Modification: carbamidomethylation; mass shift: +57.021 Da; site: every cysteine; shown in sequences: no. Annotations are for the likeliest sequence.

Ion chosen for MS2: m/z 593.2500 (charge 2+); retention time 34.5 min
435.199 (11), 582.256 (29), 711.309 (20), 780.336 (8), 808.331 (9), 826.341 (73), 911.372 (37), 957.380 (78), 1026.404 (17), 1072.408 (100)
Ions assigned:
ion	m/z
y_3+ +MER	435.199
y_5+ +EF	711.309
y_6+ +S[Formyl]	826.341
y_7+ +M	957.380
y_8+ +D	1072.408
y_6-H2O+	808.331
Likeliest peptide: LDMS[Formyl]EFMER
Match confidence: fairly confident, 90%
Modifications: formylation on S4
Chemical formula: C49H76N12O18S2
Calculated monoisotopic mass: 1184.4842 Da
Precursor mass error: +1.1 ppm
Explained intensity: 76%
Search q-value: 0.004
Observed mass: 1184.485 Da

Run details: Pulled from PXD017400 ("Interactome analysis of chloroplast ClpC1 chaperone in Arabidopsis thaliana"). The sample analysed here came from Arabidopsis thaliana. Sample details: material: rosette leaf, StrepTactin affinity eluate. Digestion of the proteins employed trypsin. Data acquired on Q Exactive.